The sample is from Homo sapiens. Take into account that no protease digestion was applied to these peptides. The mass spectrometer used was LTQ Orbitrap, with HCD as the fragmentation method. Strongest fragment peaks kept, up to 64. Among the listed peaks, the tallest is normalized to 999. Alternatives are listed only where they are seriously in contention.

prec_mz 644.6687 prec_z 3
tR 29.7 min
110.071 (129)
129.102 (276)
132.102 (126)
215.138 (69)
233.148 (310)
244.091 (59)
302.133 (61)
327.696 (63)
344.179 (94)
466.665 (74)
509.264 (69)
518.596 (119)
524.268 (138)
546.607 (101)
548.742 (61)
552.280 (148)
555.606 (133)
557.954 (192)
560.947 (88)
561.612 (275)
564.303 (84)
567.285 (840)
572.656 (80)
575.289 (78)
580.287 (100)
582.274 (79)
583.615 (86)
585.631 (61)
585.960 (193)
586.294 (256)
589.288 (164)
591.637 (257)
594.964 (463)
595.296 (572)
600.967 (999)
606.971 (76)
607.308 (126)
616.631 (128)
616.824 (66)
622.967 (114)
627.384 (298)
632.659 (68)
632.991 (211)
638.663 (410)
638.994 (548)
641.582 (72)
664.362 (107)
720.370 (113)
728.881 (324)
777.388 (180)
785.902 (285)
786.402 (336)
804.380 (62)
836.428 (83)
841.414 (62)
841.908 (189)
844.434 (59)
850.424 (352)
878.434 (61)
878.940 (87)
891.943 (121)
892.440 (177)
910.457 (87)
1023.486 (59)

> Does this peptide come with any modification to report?
No modifications to list.

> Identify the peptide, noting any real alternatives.
NARRRESEKSLENETL
Estimated confidence: 0.99

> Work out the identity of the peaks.
132.102 is y1, 215.138 is y2-18, 233.148 is y2, 327.696 is b5(2+), 344.179 is y3-18, 564.303 is b9(2+), 575.289 is y10(2+), 638.663 is precursor-18(3+), 638.994 is precursor-17(3+), 664.362 is b11(2+), 720.370 is b12-17(2+), 728.881 is b12(2+), 777.388 is b13-17(2+), 785.902 is b13(2+), 786.402 is b13(2+)+i, 841.414 is b14-18(2+), 841.908 is b14-17(2+), 850.424 is b14(2+), 891.943 is b15-18(2+), 892.440 is b15-17(2+)